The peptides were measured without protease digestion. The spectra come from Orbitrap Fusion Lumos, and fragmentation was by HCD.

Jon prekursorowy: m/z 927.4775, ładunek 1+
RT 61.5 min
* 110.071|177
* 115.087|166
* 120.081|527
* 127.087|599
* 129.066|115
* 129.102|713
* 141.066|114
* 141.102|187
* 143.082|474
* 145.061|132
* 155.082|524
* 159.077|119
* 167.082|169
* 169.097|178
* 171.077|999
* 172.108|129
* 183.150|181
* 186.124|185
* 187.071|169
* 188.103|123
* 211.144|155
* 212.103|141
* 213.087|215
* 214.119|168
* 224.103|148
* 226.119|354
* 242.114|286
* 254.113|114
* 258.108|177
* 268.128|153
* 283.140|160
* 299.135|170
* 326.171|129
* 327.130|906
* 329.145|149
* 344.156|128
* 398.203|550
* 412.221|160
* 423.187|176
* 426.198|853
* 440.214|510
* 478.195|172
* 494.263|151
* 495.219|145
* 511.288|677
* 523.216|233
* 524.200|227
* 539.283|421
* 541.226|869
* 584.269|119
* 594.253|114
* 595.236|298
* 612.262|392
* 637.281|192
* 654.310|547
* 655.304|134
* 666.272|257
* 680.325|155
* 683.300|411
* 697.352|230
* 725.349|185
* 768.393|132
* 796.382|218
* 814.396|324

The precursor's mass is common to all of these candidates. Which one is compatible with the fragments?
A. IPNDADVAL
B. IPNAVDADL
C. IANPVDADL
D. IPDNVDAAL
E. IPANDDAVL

D, i.e. IPDNVDAAL. Totals of matched b and y ions: 5 for A, 3 for B, 2 for C, 8 for D and 3 for E.

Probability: 99%
Peak identities:
- 814.396: y8
- 211.144: b2
- 326.171: b3
- 440.214: b4
- 539.283: b5
- 654.310: b6
- 725.349: b7
- 796.382: b8
- 423.187: b4-NH3
- 637.281: b6-NH3
- 183.150: a2
- 412.221: a4
- 511.288: a5
- 697.352: a7
- 768.393: a8